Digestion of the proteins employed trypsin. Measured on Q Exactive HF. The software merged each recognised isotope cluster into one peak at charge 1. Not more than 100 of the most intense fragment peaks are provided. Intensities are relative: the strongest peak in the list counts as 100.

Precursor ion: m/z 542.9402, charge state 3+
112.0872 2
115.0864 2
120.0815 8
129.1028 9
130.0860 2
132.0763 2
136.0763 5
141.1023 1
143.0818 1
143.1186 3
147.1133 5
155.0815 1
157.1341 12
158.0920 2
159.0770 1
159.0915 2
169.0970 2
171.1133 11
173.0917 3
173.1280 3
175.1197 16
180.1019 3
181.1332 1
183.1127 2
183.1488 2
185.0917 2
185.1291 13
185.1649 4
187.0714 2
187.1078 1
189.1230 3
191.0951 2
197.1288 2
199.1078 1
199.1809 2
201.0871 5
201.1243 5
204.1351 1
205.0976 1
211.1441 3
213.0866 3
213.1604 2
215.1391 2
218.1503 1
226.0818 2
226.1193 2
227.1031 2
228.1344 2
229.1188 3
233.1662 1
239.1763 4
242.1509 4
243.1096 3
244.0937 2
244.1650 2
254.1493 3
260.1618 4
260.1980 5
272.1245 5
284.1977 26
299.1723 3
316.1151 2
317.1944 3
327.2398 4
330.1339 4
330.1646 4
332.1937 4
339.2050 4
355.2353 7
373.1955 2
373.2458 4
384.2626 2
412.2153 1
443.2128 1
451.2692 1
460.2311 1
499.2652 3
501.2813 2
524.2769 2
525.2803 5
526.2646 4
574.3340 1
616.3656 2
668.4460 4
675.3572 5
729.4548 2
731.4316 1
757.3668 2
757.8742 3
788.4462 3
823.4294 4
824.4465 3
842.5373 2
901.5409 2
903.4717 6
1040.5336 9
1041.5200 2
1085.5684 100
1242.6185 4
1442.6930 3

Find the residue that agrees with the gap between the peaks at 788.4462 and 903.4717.
The gap comes to 115.0255. The residue that fits is aspartate (D), residue mass 115.0269.

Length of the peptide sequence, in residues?
14 residues long.

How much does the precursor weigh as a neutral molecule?
Result 1625.799 Da; calc: (m/z − 1.00728) × 3.

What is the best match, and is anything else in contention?
LAAEAMHDISHYLR
Reliability: almost certain

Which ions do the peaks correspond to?
112.09	imm R-NH3
136.08	imm Y
157.13	a2
158.09	y1-NH3
175.12	y1
185.13	b2
451.27	y3
675.36	y5
757.37	y13++
757.87	y13++ 13C
788.45	y6
903.47	y7
1040.53	y8
1242.62	y10
1442.69	y12